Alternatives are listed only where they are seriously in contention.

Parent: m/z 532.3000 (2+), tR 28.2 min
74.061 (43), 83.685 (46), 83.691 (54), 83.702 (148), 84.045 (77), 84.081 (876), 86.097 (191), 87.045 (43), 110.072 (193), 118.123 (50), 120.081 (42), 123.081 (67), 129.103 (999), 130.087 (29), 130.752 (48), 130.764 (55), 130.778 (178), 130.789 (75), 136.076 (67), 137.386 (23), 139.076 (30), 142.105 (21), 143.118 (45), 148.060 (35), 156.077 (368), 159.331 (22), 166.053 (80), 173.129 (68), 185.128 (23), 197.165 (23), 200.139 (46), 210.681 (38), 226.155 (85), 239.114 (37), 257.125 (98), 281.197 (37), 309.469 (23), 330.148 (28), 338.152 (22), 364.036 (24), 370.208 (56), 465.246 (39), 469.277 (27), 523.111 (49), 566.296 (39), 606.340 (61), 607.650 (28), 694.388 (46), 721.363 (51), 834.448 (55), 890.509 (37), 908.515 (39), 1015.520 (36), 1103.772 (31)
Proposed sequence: KTLDHVLTH
Confidence in the match: high
Could also be: none found
Calculated mass: 1062.5822 Da; Backbone bonds with an ion: 7 of 8; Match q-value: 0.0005; Protein match: Tubulin-specific chaperone D (TBCD, Q9BTW9); Residues: 1045-1053; Measured neutral mass: 1062.585 Da; Order not fixed by the main ion series: K1-T2
Ion assignments:
immonium T: 74.061
immonium K-NH3: 84.081
immonium L/I: 86.097
immonium H: 110.072
y1: 156.077
y2-H2O: 239.114
y2: 257.125
y3: 370.208
LDHV internal: 465.246
y4: 469.277
y5: 606.340
b6: 694.388
y6: 721.363
y7: 834.448
b8-H2O: 890.509
b8: 908.515

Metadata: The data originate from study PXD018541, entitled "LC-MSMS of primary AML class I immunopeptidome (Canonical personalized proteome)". The analysed material came from Homo sapiens. The sample: material: leukemic blasts; clinical group: acute myeloid leukemia; extract: MHC class I peptides. Protease treatment was omitted before the peptides were measured. Data acquired on Q Exactive HF.